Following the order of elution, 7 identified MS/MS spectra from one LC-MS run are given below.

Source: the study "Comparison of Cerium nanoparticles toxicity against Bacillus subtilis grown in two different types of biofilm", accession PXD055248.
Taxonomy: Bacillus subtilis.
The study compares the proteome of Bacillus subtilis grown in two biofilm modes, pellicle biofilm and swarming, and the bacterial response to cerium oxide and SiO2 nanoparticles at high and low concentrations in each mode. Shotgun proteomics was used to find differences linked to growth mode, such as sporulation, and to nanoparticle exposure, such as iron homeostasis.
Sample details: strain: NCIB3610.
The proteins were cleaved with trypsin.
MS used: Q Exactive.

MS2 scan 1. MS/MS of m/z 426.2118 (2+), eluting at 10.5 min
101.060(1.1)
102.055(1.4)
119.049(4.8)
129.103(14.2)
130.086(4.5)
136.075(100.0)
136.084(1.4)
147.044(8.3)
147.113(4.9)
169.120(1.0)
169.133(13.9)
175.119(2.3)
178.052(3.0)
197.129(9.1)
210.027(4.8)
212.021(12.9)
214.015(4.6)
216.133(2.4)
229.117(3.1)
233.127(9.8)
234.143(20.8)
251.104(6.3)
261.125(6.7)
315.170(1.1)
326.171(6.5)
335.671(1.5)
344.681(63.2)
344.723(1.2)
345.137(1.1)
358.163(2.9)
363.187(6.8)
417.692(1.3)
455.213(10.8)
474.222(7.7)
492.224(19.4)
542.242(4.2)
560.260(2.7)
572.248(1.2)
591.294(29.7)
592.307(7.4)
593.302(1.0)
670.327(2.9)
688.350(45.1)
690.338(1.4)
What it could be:
  YPVEESK	secure
Monoisotopic mass: 850.4072 Da
Fragment annotation:
101.060(1.1) ?
102.055(1.4) immonium E
119.049(4.8) ?
129.103(14.2) y1-H2O
130.086(4.5) y1-NH3
136.075(100.0) immonium Y
136.084(1.4) ?
147.044(8.3) ?
147.113(4.9) y1
169.120(1.0) ?
169.133(13.9) internal PV-CO
175.119(2.3) ?
178.052(3.0) ?
197.129(9.1) internal PV
210.027(4.8) ?
212.021(12.9) ?
214.015(4.6) ?
216.133(2.4) y2-H2O
229.117(3.1) internal VE
233.127(9.8) a2
234.143(20.8) y2
251.104(6.3) ?
261.125(6.7) b2
315.170(1.1) ?
326.171(6.5) internal PVE
335.671(1.5) y6-H2O++
344.681(63.2) y6++
344.723(1.2) ?
345.137(1.1) ?
358.163(2.9) internal VEE
363.187(6.8) y3
417.692(1.3) p-NH3++
455.213(10.8) internal PVEE
474.222(7.7) y4-H2O
492.224(19.4) y4
542.242(4.2) internal PVEES
560.260(2.7) ?
572.248(1.2) ?
591.294(29.7) y5
592.307(7.4) ?
593.302(1.0) ?
670.327(2.9) ?
688.350(45.1) y6
690.338(1.4) ?

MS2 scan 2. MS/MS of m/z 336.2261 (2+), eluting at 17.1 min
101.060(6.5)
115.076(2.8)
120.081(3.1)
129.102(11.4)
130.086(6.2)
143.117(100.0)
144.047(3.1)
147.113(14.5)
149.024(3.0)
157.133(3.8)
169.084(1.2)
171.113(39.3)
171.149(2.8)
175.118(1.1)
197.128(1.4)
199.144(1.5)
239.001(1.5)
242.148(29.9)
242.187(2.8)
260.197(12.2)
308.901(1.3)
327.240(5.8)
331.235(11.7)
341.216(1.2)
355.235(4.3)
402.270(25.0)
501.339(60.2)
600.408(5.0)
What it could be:
  AVVAALK	secure
Monoisotopic mass: 670.4378 Da
Fragment annotation:
101.060(6.5) ?
115.076(2.8) ?
120.081(3.1) ?
129.102(11.4) y1-H2O
130.086(6.2) y1-NH3
143.117(100.0) a2
144.047(3.1) ?
147.113(14.5) y1
149.024(3.0) ?
157.133(3.8) ?
169.084(1.2) ?
171.113(39.3) b2
171.149(2.8) internal VV-CO
175.118(1.1) ?
197.128(1.4) ?
199.144(1.5) internal VV
239.001(1.5) ?
242.148(29.9) internal VAA
242.187(2.8) a3
260.197(12.2) y2
308.901(1.3) ?
327.240(5.8) ?
331.235(11.7) y3
341.216(1.2) b4
355.235(4.3) internal VAAL
402.270(25.0) y4
501.339(60.2) y5
600.408(5.0) y6

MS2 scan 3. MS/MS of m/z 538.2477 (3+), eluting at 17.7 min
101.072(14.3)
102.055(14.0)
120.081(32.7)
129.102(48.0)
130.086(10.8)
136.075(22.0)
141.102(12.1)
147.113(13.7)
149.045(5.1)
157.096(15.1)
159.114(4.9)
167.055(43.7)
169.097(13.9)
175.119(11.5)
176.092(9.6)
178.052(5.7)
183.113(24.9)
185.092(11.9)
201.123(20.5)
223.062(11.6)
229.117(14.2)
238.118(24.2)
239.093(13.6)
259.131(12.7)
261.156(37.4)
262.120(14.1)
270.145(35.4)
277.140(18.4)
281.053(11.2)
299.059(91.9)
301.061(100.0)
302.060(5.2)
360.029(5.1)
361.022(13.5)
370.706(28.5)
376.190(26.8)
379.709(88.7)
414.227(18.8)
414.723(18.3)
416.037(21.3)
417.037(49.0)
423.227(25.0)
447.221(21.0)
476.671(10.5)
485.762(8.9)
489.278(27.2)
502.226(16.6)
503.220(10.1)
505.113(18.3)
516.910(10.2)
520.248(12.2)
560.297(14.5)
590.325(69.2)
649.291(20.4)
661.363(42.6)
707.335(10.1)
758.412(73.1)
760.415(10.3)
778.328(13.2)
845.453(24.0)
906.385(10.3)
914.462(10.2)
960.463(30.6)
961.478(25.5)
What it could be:
  TRDEFEQM[Oxidation]IADNK	secure
Monoisotopic mass: 1611.7199 Da
Fragment annotation:
101.072(14.3) immonium Q
102.055(14.0) immonium E
120.081(32.7) immonium F
129.102(48.0) y1-H2O
130.086(10.8) y1-NH3
136.075(22.0) ?
141.102(12.1) ?
147.113(13.7) y1
149.045(5.1) ?
157.096(15.1) ?
159.114(4.9) ?
167.055(43.7) ?
169.097(13.9) ?
175.119(11.5) ?
176.092(9.6) ?
178.052(5.7) ?
183.113(24.9) ?
185.092(11.9) ?
201.123(20.5) ?
223.062(11.6) ?
229.117(14.2) ?
238.118(24.2) ?
239.093(13.6) ?
259.131(12.7) ?
261.156(37.4) y2
262.120(14.1) ?
270.145(35.4) ?
277.140(18.4) ?
281.053(11.2) ?
299.059(91.9) ?
301.061(100.0) ?
302.060(5.2) ?
360.029(5.1) ?
361.022(13.5) ?
370.706(28.5) ?
376.190(26.8) y3
379.709(88.7) ?
414.227(18.8) ?
414.723(18.3) ?
416.037(21.3) ?
417.037(49.0) ?
423.227(25.0) ?
447.221(21.0) y4
476.671(10.5) ?
485.762(8.9) ?
489.278(27.2) ?
502.226(16.6) b4
503.220(10.1) ?
505.113(18.3) ?
516.910(10.2) p-CH4SO+++
520.248(12.2) ?
560.297(14.5) y5
590.325(69.2) ?
649.291(20.4) b5
661.363(42.6) ?
707.335(10.1) y6
758.412(73.1) ?
760.415(10.3) ?
778.328(13.2) b6
845.453(24.0) ?
906.385(10.3) b7
914.462(10.2) ?
960.463(30.6) ?
961.478(25.5) ?

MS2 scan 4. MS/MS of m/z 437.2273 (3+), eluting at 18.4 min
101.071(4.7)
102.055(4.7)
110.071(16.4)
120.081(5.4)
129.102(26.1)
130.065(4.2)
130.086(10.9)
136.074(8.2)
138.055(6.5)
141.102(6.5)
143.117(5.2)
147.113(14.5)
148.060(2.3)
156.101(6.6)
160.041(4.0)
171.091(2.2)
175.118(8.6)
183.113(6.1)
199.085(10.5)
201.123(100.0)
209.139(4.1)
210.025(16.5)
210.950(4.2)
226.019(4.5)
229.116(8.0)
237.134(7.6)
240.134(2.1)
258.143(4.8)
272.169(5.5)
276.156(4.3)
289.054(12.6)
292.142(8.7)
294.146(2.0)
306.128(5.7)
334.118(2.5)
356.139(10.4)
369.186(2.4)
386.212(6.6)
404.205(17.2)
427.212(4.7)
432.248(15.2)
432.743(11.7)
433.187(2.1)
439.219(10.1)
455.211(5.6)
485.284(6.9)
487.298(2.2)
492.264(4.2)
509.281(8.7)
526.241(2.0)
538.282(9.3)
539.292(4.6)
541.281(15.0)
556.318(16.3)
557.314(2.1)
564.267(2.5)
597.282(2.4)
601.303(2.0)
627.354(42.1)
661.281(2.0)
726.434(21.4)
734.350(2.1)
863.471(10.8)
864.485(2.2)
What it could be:
  DIAM[Oxidation]HVAAVNPR	secure
Monoisotopic mass: 1308.6609 Da
Fragment annotation:
101.071(4.7) ?
102.055(4.7) ?
110.071(16.4) immonium H
120.081(5.4) ?
129.102(26.1) ?
130.065(4.2) ?
130.086(10.9) ?
136.074(8.2) ?
138.055(6.5) ?
141.102(6.5) ?
143.117(5.2) ?
147.113(14.5) ?
148.060(2.3) ?
156.101(6.6) ?
160.041(4.0) ?
171.091(2.2) ?
175.118(8.6) y1
183.113(6.1) ?
199.085(10.5) ?
201.123(100.0) a2
209.139(4.1) internal HV-CO
210.025(16.5) ?
210.950(4.2) ?
226.019(4.5) ?
229.116(8.0) b2
237.134(7.6) internal HV
240.134(2.1) ?
258.143(4.8) ?
272.169(5.5) y2
276.156(4.3) ?
289.054(12.6) ?
292.142(8.7) ?
294.146(2.0) ?
306.128(5.7) ?
334.118(2.5) ?
356.139(10.4) internal AM[Oxidation]H
369.186(2.4) y3-NH3
386.212(6.6) y3
404.205(17.2) ?
427.212(4.7) ?
432.248(15.2) y8++
432.743(11.7) ?
433.187(2.1) ?
439.219(10.1) ?
455.211(5.6) ?
485.284(6.9) y4
487.298(2.2) ?
492.264(4.2) ?
509.281(8.7) y10-CH4SO++
526.241(2.0) ?
538.282(9.3) ?
539.292(4.6) y5-NH3
541.281(15.0) y10++
556.318(16.3) y5
557.314(2.1) ?
564.267(2.5) ?
597.282(2.4) ?
601.303(2.0) ?
627.354(42.1) y6
661.281(2.0) ?
726.434(21.4) y7
734.350(2.1) ?
863.471(10.8) y8
864.485(2.2) ?

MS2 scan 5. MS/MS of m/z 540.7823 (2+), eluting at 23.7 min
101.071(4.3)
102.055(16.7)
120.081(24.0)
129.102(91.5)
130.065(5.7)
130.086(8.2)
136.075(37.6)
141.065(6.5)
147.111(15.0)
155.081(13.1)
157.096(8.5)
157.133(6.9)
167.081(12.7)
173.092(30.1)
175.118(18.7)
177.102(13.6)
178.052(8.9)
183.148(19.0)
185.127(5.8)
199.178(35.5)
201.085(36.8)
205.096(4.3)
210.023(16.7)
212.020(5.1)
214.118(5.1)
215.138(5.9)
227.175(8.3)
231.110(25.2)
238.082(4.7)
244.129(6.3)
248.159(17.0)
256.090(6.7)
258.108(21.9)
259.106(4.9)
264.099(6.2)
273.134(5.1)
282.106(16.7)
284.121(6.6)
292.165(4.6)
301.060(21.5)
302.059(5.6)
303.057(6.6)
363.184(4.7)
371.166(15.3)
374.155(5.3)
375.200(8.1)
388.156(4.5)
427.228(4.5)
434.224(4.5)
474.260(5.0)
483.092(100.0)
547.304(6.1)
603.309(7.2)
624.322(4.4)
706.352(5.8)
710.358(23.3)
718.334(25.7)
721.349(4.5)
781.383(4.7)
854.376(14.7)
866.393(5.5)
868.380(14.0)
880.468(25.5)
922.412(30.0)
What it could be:
  AEGLYIADTK	secure
Monoisotopic mass: 1079.5499 Da
Fragment annotation:
101.071(4.3) ?
102.055(16.7) immonium E
120.081(24.0) ?
129.102(91.5) y1-H2O
130.065(5.7) ?
130.086(8.2) y1-NH3
136.075(37.6) immonium Y
141.065(6.5) ?
147.111(15.0) y1
155.081(13.1) ?
157.096(8.5) ?
157.133(6.9) ?
167.081(12.7) ?
173.092(30.1) a2
175.118(18.7) ?
177.102(13.6) ?
178.052(8.9) ?
183.148(19.0) ?
185.127(5.8) ?
199.178(35.5) ?
201.085(36.8) b2
205.096(4.3) ?
210.023(16.7) ?
212.020(5.1) ?
214.118(5.1) ?
215.138(5.9) ?
227.175(8.3) ?
231.110(25.2) ?
238.082(4.7) ?
244.129(6.3) ?
248.159(17.0) y2
256.090(6.7) ?
258.108(21.9) b3
259.106(4.9) ?
264.099(6.2) ?
273.134(5.1) ?
282.106(16.7) ?
284.121(6.6) ?
292.165(4.6) ?
301.060(21.5) ?
302.059(5.6) ?
303.057(6.6) ?
363.184(4.7) y3
371.166(15.3) ?
374.155(5.3) ?
375.200(8.1) ?
388.156(4.5) ?
427.228(4.5) ?
434.224(4.5) y4
474.260(5.0) ?
483.092(100.0) ?
547.304(6.1) y5
603.309(7.2) ?
624.322(4.4) ?
706.352(5.8) ?
710.358(23.3) y6
718.334(25.7) ?
721.349(4.5) ?
781.383(4.7) ?
854.376(14.7) ?
866.393(5.5) ?
868.380(14.0) ?
880.468(25.5) y8
922.412(30.0) ?

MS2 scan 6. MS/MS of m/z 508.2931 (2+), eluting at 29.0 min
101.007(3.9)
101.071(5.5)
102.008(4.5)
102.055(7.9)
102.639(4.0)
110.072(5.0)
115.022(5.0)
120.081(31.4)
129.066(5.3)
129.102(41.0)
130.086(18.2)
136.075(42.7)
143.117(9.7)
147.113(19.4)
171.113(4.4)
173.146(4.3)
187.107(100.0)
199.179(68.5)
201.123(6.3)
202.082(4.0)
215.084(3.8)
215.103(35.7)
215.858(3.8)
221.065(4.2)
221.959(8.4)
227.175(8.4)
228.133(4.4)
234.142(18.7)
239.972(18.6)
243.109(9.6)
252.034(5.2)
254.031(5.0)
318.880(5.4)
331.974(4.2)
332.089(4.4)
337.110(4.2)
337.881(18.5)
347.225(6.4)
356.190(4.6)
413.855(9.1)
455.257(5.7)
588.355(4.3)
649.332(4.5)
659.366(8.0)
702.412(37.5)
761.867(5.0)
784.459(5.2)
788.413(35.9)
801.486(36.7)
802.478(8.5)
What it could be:
  DVVNQIISK	secure
Monoisotopic mass: 1014.5710 Da
Fragment annotation:
101.007(3.9) ?
101.071(5.5) immonium Q
102.008(4.5) ?
102.055(7.9) ?
102.639(4.0) ?
110.072(5.0) ?
115.022(5.0) ?
120.081(31.4) ?
129.066(5.3) ?
129.102(41.0) y1-H2O
130.086(18.2) y1-NH3
136.075(42.7) ?
143.117(9.7) ?
147.113(19.4) y1
171.113(4.4) ?
173.146(4.3) ?
187.107(100.0) a2
199.179(68.5) ?
201.123(6.3) ?
202.082(4.0) ?
215.084(3.8) ?
215.103(35.7) b2
215.858(3.8) ?
221.065(4.2) ?
221.959(8.4) ?
227.175(8.4) ?
228.133(4.4) ?
234.142(18.7) y2
239.972(18.6) ?
243.109(9.6) ?
252.034(5.2) ?
254.031(5.0) ?
318.880(5.4) ?
331.974(4.2) ?
332.089(4.4) ?
337.110(4.2) ?
337.881(18.5) ?
347.225(6.4) y3
356.190(4.6) internal NQI
413.855(9.1) ?
455.257(5.7) internal VNQI
588.355(4.3) ?
649.332(4.5) ?
659.366(8.0) ?
702.412(37.5) y6
761.867(5.0) ?
784.459(5.2) y7-NH3
788.413(35.9) ?
801.486(36.7) y7
802.478(8.5) ?

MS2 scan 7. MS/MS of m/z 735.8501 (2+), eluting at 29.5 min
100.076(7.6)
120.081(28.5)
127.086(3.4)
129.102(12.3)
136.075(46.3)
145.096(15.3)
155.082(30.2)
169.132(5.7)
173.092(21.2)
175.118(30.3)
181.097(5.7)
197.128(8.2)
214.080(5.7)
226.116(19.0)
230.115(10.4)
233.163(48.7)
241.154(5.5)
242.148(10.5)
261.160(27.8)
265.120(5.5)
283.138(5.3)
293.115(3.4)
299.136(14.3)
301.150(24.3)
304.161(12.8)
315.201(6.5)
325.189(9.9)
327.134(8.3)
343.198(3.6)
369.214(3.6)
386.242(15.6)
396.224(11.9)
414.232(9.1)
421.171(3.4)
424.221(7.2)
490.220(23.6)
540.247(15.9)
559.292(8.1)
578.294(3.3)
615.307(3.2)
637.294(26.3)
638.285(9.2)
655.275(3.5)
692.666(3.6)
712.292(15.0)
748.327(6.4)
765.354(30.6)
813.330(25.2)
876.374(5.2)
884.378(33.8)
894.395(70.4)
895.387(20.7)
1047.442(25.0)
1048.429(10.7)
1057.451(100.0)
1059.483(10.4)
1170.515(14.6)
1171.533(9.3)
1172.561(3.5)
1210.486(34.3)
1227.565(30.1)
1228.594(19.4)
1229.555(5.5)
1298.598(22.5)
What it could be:
  ATAGLYEQFGEER	secure
Monoisotopic mass: 1469.6787 Da
Fragment annotation:
100.076(7.6) ?
120.081(28.5) immonium F
127.086(3.4) ?
129.102(12.3) ?
136.075(46.3) immonium Y
145.096(15.3) a2
155.082(30.2) b2-H2O
169.132(5.7) ?
173.092(21.2) b2
175.118(30.3) y1
181.097(5.7) ?
197.128(8.2) ?
214.080(5.7) ?
226.116(19.0) b3-H2O
230.115(10.4) ?
233.163(48.7) ?
241.154(5.5) ?
242.148(10.5) internal AGL
261.160(27.8) ?
265.120(5.5) ?
283.138(5.3) b4-H2O
293.115(3.4) ?
299.136(14.3) ?
301.150(24.3) b4
304.161(12.8) y2
315.201(6.5) ?
325.189(9.9) ?
327.134(8.3) ?
343.198(3.6) internal TAGL
369.214(3.6) ?
386.242(15.6) a5
396.224(11.9) b5-H2O
414.232(9.1) b5
421.171(3.4) internal YEQ
424.221(7.2) ?
490.220(23.6) y4
540.247(15.9) ?
559.292(8.1) b6-H2O
578.294(3.3) ?
615.307(3.2) ?
637.294(26.3) y5
638.285(9.2) ?
655.275(3.5) ?
692.666(3.6) ?
712.292(15.0) ?
748.327(6.4) y6-NH3
765.354(30.6) y6
813.330(25.2) ?
876.374(5.2) y7-H2O
884.378(33.8) ?
894.395(70.4) y7
895.387(20.7) ?
1047.442(25.0) ?
1048.429(10.7) ?
1057.451(100.0) y8
1059.483(10.4) ?
1170.515(14.6) ?
1171.533(9.3) ?
1172.561(3.5) ?
1210.486(34.3) ?
1227.565(30.1) y10
1228.594(19.4) ?
1229.555(5.5) ?
1298.598(22.5) y11